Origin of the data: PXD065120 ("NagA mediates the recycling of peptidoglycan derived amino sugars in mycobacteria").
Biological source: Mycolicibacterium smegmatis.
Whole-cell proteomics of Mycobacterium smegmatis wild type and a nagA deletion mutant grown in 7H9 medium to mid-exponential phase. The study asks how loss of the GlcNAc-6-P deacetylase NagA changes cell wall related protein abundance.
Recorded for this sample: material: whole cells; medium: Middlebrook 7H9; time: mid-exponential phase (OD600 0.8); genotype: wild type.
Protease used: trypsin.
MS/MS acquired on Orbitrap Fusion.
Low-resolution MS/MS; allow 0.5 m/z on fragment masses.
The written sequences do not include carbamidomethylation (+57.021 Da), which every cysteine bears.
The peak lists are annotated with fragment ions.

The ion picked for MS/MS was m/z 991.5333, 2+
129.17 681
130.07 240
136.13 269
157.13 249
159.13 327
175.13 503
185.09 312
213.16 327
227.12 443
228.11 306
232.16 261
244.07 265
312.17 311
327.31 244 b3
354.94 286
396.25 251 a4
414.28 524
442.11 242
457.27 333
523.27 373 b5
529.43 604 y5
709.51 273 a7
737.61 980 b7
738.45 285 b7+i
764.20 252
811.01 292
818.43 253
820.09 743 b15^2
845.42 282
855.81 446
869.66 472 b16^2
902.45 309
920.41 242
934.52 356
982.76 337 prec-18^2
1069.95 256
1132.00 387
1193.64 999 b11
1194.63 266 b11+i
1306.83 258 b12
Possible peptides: {"ARVPVTLPEDDLFKGVEP": "very high, 99%"}
Explained intensity: 40%
From protein: Mycothiol S-conjugate amidase (mca, A0R2W9)
Position in protein: 271-288
Stretches of unproven order: A1-V3, P4-V5, T6-L7, P8-D11, K14-G15, E17-P18